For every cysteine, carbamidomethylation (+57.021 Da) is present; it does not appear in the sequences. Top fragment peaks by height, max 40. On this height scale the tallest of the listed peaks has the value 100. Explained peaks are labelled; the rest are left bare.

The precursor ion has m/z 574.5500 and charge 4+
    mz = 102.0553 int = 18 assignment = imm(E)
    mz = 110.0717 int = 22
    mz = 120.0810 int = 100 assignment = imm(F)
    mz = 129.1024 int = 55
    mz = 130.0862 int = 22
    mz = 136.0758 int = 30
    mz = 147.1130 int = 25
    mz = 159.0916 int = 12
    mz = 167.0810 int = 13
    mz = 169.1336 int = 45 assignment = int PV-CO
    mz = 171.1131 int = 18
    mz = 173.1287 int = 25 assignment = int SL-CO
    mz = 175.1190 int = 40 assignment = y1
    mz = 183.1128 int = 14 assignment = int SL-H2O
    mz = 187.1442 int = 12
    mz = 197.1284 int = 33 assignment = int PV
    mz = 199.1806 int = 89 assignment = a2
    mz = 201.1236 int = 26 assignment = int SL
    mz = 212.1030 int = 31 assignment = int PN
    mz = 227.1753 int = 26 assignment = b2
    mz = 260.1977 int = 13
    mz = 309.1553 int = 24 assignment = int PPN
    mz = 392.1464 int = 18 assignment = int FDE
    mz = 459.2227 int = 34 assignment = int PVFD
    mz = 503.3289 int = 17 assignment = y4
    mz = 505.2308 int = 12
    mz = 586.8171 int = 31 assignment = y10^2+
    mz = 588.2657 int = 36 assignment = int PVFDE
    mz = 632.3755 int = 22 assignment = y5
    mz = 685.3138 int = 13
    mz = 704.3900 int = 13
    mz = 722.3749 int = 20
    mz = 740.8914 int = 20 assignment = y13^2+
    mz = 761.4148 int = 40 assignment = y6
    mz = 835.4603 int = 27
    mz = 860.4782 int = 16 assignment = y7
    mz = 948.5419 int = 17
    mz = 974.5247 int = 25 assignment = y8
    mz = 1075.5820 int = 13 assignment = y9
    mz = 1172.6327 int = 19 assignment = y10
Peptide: ILPVFDEPPNPTNVEESLKR selected as M+1 (0.50); alternatively ILPVFDEPPN[Deamidated]PTNVEESLKR (0.40)
The 1 Da shift has two readings: isotope or deamidation.

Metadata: Sample organism: Homo sapiens. Experimental condition: material: primary fibroblasts; treatment: untreated control; extract: cytoplasmic fraction; method: LC-MS/MS data-dependent, Q Exactive, label-free. Digestion: trypsin. Fragmentation method: HCD.